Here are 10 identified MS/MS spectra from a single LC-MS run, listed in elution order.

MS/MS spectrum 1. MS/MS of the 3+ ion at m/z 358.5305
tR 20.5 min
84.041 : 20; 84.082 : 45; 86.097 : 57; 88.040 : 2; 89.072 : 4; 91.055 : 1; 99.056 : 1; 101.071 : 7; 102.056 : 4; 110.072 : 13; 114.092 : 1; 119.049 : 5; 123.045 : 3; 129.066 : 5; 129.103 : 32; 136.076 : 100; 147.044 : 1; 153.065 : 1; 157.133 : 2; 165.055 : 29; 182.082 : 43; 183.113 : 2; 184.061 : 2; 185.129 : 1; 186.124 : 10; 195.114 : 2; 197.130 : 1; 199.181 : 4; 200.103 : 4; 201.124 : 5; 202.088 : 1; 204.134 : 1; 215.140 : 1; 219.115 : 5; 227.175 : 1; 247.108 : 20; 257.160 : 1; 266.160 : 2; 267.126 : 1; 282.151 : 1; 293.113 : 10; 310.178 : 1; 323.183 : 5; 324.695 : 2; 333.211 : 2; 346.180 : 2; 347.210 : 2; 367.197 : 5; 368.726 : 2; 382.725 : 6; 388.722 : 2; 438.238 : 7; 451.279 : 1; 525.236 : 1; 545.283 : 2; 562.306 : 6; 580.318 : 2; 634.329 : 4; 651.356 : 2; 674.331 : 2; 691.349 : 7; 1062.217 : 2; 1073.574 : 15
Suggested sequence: KGHKEIAQY (99%)
Chemical formula: C48H76N14O14 | Bonds covered: 7 of 8 | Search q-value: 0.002
Fragment matches: 136.076: imm(Y), 86.097: imm(L/I), 84.082: imm(K-NH3), 182.082: y1, 1073.574: prec, 110.072: imm(H), 293.113: y2-NH3, 186.124: b2, 438.238: b8-NH3++, 101.071: imm(Q), 382.725: b7++, 562.306: b5-H2O, 323.183: b3, 367.197: y6-H2O++, 200.103: internal AQ, 102.056: imm(E), 580.318: b5, 157.133: internal IA-CO, 347.210: b6++, 266.160: internal HK, 185.129: internal IA, 451.279: b4, 282.151: b5-NH3++

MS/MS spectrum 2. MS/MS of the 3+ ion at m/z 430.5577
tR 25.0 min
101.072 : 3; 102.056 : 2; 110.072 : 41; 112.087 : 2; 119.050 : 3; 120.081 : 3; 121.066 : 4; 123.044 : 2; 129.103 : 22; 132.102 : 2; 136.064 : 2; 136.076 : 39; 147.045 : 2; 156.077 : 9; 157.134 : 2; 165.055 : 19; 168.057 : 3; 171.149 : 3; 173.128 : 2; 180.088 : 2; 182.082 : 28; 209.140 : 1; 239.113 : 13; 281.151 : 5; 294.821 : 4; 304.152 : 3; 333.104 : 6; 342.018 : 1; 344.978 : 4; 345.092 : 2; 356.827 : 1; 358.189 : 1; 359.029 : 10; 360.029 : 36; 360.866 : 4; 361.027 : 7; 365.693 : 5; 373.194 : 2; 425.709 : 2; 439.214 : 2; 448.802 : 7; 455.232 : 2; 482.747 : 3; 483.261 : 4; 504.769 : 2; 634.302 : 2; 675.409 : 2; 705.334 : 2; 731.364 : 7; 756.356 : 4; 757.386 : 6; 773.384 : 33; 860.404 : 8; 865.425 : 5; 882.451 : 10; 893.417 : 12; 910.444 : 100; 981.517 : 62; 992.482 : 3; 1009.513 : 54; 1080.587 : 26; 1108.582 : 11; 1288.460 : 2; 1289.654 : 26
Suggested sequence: RMQSNRHVVY (90%)
Chemical formula: C54H88N20O15S | Bonds covered: 4 of 9 | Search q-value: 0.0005
Fragment matches: 910.444: b7, 981.517: a8, 1009.513: b8, 110.072: imm(H), 136.076: imm(Y), 773.384: b6, 182.082: y1, 1080.587: a9, 1289.654: prec, 893.417: b7-NH3, 1108.582: b9, 882.451: a7, 281.151: y2, 756.356: b6-NH3, 992.482: b8-NH3, 101.072: imm(Q), 112.087: imm(R-NH3), 136.064: b2-NH3++

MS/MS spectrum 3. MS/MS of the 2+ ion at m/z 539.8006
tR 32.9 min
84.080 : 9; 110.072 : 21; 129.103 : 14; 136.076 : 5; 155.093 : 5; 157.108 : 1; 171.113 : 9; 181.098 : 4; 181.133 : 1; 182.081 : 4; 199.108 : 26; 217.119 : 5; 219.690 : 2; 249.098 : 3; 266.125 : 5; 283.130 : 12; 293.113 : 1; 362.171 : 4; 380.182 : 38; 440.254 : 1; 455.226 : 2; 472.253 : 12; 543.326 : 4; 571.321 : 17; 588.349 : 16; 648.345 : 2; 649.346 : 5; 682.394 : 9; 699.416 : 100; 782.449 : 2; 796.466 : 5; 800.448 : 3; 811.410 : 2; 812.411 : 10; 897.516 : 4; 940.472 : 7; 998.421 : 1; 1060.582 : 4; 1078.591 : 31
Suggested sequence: RVSEVKPTY (99%)
Chemical formula: C48H79N13O15 | Bonds covered: 5 of 8 | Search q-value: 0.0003
Fragment matches: 699.416: b6, 380.182: y3, 1078.591: prec, 199.108: internal PT, 571.321: b5, 472.253: b4, 283.130: y2, 84.080: imm(K-NH3), 171.113: internal PT-CO, 682.394: b6-NH3, 796.466: b7, 136.076: imm(Y), 181.098: internal PT-H2O, 897.516: b8, 362.171: y3-H2O, 543.326: a5, 182.081: y1, 455.226: b4-NH3, 440.254: b8-H2O++

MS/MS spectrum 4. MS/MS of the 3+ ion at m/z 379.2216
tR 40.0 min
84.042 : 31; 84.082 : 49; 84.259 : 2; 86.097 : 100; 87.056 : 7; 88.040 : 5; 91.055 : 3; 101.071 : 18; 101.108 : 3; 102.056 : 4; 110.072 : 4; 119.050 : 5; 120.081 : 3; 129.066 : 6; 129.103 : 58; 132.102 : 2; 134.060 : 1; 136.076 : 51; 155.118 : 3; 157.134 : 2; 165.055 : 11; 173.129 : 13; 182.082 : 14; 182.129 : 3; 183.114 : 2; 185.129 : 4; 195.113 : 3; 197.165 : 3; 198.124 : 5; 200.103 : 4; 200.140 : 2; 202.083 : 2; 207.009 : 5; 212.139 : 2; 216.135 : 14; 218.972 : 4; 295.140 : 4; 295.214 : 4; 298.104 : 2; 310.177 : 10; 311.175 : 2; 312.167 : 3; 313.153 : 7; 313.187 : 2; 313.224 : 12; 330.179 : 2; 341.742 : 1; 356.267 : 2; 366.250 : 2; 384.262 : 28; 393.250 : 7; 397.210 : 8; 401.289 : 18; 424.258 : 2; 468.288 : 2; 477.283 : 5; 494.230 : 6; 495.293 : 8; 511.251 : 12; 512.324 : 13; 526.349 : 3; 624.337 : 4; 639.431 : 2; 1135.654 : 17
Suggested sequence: KAIAQLNSKY (99%)
Chemical formula: C51H86N14O15 | Bonds covered: 8 of 9 | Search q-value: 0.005
Fragment matches: 86.097: imm(L/I), 136.076: imm(Y), 84.082: imm(K-NH3), 384.262: b4, 101.071: imm(Q), 1135.654: prec, 216.135: internal SK, 182.082: y1, 512.324: b5, 511.251: y4, 313.224: b3, 310.177: y2, 397.210: y3, 495.293: b5-NH3, 87.056: imm(N), 494.230: y4-NH3, 198.124: internal SK-H2O, 624.337: y5, 200.103: internal AQ, 185.129: internal AI, 295.214: b3-H2O, 101.108: a1, 312.167: internal NSK-H2O, 182.129: b2-H2O, 157.134: internal AI-CO, 313.187: internal IAQ, 200.140: b2, 183.114: b2-NH3, 202.083: internal NS, 330.179: internal NSK, 356.267: a4, 366.250: b4-H2O

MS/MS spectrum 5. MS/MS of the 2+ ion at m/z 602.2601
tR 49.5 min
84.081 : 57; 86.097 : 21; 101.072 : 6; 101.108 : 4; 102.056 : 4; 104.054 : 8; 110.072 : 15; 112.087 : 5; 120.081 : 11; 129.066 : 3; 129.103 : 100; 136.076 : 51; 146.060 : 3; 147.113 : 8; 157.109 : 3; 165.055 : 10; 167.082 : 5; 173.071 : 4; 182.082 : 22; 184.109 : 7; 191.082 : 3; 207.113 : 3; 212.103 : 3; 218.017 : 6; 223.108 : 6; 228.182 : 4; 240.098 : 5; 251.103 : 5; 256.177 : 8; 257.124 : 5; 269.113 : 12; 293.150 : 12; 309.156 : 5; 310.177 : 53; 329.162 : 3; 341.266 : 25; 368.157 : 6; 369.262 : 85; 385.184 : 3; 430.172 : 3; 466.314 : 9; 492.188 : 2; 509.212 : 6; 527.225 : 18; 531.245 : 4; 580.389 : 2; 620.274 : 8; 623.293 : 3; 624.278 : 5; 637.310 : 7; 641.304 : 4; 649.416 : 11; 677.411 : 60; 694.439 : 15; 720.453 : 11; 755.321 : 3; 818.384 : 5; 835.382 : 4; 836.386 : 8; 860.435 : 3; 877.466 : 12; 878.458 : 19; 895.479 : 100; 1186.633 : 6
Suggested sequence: QQQQQMYSY (90%)
Chemical formula: C51H74N14O18S | Bonds covered: 5 of 8 | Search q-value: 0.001
Fragment matches: 136.076: imm(Y), 182.082: y1, 269.113: y2, 104.054: imm(M), 101.072: a1, 368.157: b3-NH3, 257.124: b2, 240.098: b2-NH3, 251.103: y2-H2O, 624.278: b5-NH3, 641.304: b5, 385.184: b3, 755.321: b6-NH3, 623.293: b5-H2O

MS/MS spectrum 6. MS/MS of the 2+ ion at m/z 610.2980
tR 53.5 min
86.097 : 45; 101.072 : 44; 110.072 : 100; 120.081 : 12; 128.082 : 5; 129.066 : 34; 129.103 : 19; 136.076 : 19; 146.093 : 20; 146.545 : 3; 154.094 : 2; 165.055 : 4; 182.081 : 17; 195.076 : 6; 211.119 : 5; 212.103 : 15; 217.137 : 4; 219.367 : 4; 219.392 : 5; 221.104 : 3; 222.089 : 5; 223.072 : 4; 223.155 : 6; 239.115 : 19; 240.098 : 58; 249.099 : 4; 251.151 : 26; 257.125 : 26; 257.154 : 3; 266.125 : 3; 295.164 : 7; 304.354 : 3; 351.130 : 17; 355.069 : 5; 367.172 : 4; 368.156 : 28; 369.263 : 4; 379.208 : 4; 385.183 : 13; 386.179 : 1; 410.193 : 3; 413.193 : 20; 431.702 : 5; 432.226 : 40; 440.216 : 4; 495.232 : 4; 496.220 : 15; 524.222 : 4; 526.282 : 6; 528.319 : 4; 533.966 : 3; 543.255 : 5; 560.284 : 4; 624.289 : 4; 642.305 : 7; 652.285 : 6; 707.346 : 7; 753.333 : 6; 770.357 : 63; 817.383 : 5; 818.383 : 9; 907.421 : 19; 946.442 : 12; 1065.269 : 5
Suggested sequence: QQQQFQHLY (99%)
Chemical formula: C55H78N16O16 | Bonds covered: 7 of 8 | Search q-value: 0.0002
Fragment matches: 110.072: imm(H), 770.357: b6-H2O, 240.098: b2-NH3, 86.097: imm(L/I), 101.072: a1, 432.226: y3, 368.156: b3-NH3, 251.151: internal HL, 257.125: b2, 413.193: internal FQH, 907.421: b7-H2O, 239.115: b2-H2O, 136.076: imm(Y), 182.081: y1, 496.220: b4-NH3, 385.183: b3, 946.442: y7-NH3, 120.081: imm(F), 818.383: y6-NH3, 642.305: b5-H2O, 707.346: y5, 295.164: y2, 223.155: internal HL-CO, 543.255: y4-NH3, 367.172: b3-H2O, 495.232: b4-H2O, 379.208: internal QHL, 560.284: y4, 266.125: internal QH

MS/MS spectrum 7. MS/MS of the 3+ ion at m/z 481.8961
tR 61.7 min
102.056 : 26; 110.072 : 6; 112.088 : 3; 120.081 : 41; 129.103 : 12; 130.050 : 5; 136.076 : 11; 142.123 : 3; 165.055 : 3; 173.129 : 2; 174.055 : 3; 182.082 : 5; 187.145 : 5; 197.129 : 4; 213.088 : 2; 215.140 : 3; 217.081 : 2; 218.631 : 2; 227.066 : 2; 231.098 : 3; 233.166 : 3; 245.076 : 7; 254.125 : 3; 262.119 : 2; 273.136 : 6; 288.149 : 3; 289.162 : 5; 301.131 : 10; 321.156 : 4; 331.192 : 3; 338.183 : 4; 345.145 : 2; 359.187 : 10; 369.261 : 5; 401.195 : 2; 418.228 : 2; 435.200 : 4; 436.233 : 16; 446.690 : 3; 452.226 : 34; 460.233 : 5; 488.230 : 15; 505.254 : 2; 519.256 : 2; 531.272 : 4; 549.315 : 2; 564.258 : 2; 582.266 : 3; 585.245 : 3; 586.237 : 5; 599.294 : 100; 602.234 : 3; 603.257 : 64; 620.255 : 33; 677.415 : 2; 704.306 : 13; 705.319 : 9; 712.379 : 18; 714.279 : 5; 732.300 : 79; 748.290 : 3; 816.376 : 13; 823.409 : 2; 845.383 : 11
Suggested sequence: RMAEDELFNRY (99%)
Chemical formula: C62H94N18O20S | Bonds covered: 9 of 10 | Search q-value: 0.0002
Fragment matches: 599.294: y4, 732.300: b6, 603.257: b5, 120.081: imm(F), 452.226: y3, 102.056: imm(E), 712.379: y5, 488.230: b4, 704.306: a6, 136.076: imm(Y), 845.383: b7, 359.187: b3, 245.076: internal ED, 182.082: y1, 460.233: a4, 338.183: y2, 435.200: y3-NH3, 321.156: y2-NH3, 288.149: b2, 585.245: b5-H2O, 331.192: a3, 112.088: imm(R-NH3), 582.266: y4-NH3, 217.081: internal ED-CO, 262.119: internal FN, 823.409: y6-H2O, 227.066: internal ED-H2O

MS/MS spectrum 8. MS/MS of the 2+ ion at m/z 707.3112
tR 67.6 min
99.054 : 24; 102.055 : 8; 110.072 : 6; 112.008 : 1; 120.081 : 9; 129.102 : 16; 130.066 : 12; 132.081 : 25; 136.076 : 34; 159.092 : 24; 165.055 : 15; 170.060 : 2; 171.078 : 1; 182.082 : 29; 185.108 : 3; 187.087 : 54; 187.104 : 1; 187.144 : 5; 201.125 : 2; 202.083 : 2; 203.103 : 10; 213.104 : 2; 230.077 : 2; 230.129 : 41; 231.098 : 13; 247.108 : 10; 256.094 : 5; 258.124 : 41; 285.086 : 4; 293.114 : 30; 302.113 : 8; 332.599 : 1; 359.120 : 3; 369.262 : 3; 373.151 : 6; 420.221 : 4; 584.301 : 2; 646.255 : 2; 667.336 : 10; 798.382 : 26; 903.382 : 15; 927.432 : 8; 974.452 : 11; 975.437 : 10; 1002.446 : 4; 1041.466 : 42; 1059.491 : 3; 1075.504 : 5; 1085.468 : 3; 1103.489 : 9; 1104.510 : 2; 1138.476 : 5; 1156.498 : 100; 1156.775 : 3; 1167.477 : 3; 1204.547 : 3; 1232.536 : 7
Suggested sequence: AWDNEMRVTEY (99%)
Chemical formula: C61H88N16O21S | Bonds covered: 9 of 10 | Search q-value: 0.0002
Fragment matches: 1156.498: y9, 1041.466: y8, 230.129: a2, 258.124: b2, 136.076: imm(Y), 293.114: y2-H2O, 182.082: y1, 798.382: y6, 159.092: imm(W), 903.382: b7, 231.098: internal TE, 974.452: a8, 203.103: internal TE-CO, 667.336: y5, 1103.489: b9, 102.055: imm(E), 302.113: internal WD, 927.432: y7, 1232.536: b10, 373.151: b3, 1138.476: y9-H2O, 1075.504: a9, 1002.446: b8, 1204.547: a10, 359.120: internal DNE, 202.083: internal DN-CO, 230.077: internal DN, 201.125: internal VT

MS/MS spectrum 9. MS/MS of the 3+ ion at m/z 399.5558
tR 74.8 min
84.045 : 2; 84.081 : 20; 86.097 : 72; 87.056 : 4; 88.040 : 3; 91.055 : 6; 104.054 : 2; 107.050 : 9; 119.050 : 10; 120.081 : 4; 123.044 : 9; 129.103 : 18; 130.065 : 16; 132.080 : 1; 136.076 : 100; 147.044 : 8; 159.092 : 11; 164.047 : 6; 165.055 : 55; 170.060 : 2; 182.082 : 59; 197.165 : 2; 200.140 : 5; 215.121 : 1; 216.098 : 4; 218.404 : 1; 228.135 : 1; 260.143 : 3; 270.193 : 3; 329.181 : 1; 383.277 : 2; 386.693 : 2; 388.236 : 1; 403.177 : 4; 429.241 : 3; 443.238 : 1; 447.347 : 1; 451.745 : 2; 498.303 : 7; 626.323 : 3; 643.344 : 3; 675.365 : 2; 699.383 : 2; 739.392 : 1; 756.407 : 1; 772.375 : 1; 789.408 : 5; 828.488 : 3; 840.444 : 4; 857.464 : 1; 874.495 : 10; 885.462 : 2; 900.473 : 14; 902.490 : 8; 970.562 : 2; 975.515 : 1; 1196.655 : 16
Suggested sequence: KMKWTNLLY (99%)
Chemical formula: C57H89N13O13S | Bonds covered: 6 of 8 | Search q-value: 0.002
Fragment matches: 136.076: imm(Y), 86.097: imm(L/I), 182.082: y1, 84.081: imm(K-NH3), 1196.655: prec, 159.092: imm(W), 874.495: a7, 902.490: b7, 789.408: b6, 200.140: internal NL-CO, 87.056: imm(N), 216.098: internal TN, 260.143: b2, 675.365: b5, 386.693: b6-NH3++, 104.054: imm(M), 451.745: b7++, 885.462: b7-NH3, 388.236: b3, 228.135: internal NL, 329.181: b5-H2O++, 772.375: b6-NH3, 443.238: b7-NH3++

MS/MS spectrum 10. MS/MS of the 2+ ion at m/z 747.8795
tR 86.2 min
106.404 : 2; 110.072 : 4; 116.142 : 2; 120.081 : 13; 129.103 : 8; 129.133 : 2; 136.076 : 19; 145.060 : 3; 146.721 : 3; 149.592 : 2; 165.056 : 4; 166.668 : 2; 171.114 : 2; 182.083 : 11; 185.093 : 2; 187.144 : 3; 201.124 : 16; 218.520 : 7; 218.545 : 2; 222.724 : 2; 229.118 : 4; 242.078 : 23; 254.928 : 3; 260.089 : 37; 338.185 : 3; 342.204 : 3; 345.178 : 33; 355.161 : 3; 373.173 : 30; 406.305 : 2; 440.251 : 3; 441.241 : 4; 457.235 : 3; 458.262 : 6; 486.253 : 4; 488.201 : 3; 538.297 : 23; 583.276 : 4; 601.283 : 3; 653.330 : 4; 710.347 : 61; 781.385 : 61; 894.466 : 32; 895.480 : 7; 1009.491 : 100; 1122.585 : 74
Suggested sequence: GSDIIDLAGDTVRY (99%)
Chemical formula: C64H103N17O24 | Bonds covered: 11 of 13 | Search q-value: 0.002
Fragment matches: 1009.491: y9, 1122.585: y10, 710.347: y6, 781.385: y7, 260.089: b3, 345.178: a4, 894.466: y8, 373.173: b4, 242.078: b3-H2O, 538.297: y4, 136.076: imm(Y), 201.124: internal TV, 182.083: y1, 458.262: a5, 583.276: b6-H2O, 486.253: b5, 229.118: internal DI, 653.330: y5, 355.161: b4-H2O, 342.204: internal DII, 601.283: b6, 338.185: y2, 145.060: b2

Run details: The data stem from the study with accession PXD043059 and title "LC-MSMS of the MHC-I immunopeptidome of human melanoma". The sample material stems from Homo sapiens. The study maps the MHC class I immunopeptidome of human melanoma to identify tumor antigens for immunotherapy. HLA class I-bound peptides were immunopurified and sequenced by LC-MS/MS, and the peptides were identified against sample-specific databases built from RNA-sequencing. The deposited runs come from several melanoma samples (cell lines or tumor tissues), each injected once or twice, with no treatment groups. Experimental condition: extract: MHC class I immunoprecipitated peptides. Undigested sample; no protease applied. Acquisition instrument: orbitrap.